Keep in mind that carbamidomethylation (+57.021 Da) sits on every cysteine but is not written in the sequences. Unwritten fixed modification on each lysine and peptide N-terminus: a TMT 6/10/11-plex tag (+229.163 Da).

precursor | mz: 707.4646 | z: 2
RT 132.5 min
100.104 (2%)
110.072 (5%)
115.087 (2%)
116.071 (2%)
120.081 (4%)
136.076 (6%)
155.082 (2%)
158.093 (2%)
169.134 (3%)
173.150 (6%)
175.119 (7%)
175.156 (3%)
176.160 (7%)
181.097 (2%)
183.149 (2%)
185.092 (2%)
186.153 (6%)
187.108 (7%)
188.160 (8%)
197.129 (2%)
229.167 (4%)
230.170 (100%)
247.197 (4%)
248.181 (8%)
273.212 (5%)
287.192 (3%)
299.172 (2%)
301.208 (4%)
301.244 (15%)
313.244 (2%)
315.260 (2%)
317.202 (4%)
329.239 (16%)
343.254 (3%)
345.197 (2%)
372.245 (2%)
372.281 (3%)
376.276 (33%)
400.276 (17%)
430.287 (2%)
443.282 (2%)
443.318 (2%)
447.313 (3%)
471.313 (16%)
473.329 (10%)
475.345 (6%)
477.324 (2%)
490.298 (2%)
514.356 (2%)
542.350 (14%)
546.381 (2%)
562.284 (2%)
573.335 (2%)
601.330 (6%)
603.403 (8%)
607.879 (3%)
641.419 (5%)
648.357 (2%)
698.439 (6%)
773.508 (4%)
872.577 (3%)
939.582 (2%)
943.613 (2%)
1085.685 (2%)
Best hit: VAAAVGIGAVK
Posterior probability: 0.99
Mass error: +1.8 ppm | Share of listed intensity explained: 63% | Precursor neutral mass: 1412.915 Da
Peaks accounted for:
230.17  whole tag
299.17  internal-AAVG
301.24  a1
329.24  b1
372.28  a2
376.28  y1
400.28  b2
443.32  a3
471.31  b3
475.35  y2
514.36  a4
542.35  b4
546.38  y3
603.40  y4
641.42  b5
698.44  b6
773.51  y6
872.58  y7
939.58  b9
943.61  y8
1085.69  y10

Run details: The sample is from Emiliania huxleyi. The protein sample was treated with trypsin for digestion. MS instrument: Q Exactive HF | fragmentation: HCD.